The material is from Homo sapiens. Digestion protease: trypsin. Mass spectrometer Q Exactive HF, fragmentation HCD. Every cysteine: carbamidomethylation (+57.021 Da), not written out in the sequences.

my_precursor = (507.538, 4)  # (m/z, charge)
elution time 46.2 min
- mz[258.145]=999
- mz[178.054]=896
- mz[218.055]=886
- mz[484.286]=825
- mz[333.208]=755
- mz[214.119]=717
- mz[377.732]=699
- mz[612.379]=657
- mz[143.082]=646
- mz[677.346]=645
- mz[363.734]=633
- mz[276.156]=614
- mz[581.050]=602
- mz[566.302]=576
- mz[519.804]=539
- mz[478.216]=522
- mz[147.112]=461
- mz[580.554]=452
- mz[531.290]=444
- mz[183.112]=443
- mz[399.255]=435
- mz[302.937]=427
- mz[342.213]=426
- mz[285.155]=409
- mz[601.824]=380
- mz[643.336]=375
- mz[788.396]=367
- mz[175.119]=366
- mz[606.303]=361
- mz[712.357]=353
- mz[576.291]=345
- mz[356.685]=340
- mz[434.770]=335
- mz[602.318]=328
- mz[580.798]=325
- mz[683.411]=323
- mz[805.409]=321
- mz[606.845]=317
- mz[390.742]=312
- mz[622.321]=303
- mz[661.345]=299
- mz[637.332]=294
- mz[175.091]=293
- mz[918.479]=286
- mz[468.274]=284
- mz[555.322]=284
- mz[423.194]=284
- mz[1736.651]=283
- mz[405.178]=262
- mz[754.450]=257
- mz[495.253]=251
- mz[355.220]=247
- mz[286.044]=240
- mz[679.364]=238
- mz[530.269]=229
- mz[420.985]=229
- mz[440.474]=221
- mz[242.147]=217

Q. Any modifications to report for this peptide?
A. None.

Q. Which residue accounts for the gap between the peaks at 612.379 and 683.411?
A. The residue mass of alanine (A) is 71.037, which matches the gap of 71.032.

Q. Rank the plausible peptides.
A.
  LRVDKAAAAAAALQAKSDEK	very high

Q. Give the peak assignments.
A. y2-H2O at 258.15; b4 at 484.29; b6-H2O^2 at 333.21; int(AAA) at 214.12; b7^2 at 377.73; b5 at 612.38; int(AA) at 143.08; y6 at 677.35; y2 at 276.16; y11^2 at 566.30; b11^2 at 519.80; y4 at 478.22; y1 at 147.11; b6^2 at 342.21; int(AAAA) at 285.16; y12^2 at 601.82; y5 at 606.30; b6 at 683.41; y7 at 805.41; y13^2 at 637.33; y8 at 918.48; b12^2 at 555.32; b7 at 754.45; int(LQ) at 242.15

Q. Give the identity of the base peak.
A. The signal at m/z 258.145 is annotated y2-H2O: the last 2 residues (EK), charge 1+ after loss of water.

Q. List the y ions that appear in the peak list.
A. y1, y2, y4, y5, y6, y7, y8, y11, y12 and y13.

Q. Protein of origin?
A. Large ribosomal subunit protein uL4 (RPL4, P36578), residues 349 to 368.